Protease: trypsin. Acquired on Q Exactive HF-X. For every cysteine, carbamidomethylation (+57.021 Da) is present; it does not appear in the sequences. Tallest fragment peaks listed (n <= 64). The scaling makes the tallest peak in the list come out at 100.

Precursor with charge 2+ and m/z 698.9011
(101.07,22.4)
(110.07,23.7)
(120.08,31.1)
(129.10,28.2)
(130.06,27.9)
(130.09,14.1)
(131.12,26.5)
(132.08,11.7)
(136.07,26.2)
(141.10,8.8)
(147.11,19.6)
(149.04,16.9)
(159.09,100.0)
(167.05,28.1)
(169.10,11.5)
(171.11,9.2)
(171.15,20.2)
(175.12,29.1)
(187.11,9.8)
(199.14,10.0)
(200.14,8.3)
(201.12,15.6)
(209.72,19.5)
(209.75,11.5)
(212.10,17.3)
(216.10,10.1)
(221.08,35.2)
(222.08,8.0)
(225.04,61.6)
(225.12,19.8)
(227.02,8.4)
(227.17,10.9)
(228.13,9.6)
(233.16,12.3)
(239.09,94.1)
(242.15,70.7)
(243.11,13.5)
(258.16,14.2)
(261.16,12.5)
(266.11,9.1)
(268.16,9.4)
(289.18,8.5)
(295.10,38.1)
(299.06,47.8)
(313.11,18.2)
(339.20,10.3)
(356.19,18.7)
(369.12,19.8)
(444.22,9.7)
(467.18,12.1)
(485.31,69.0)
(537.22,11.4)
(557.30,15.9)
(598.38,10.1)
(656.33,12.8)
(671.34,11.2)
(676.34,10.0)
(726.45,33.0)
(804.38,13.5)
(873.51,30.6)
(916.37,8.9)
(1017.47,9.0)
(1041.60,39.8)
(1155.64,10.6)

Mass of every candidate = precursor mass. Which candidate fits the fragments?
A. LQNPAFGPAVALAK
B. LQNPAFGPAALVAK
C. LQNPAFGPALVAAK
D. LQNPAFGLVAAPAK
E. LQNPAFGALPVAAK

Option E.

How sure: high, 99%
Annotated peaks: 101.07: immonium Q, 120.08: immonium F, 129.10: y1-H2O, 130.09: y1-NH3, 147.11: y1, 200.14: y2-H2O, 201.12: y2-NH3, 225.12: b2-NH3, 242.15: b2, 268.16: PVA internal, 289.18: y3, 339.20: GALP internal, 356.19: b3, 444.22: PAFGA internal, 485.31: y5, 557.30: PAFGAL internal, 598.38: y6, 671.34: b6, 726.45: y8, 873.51: y9, 1041.60: y11, 1155.64: y12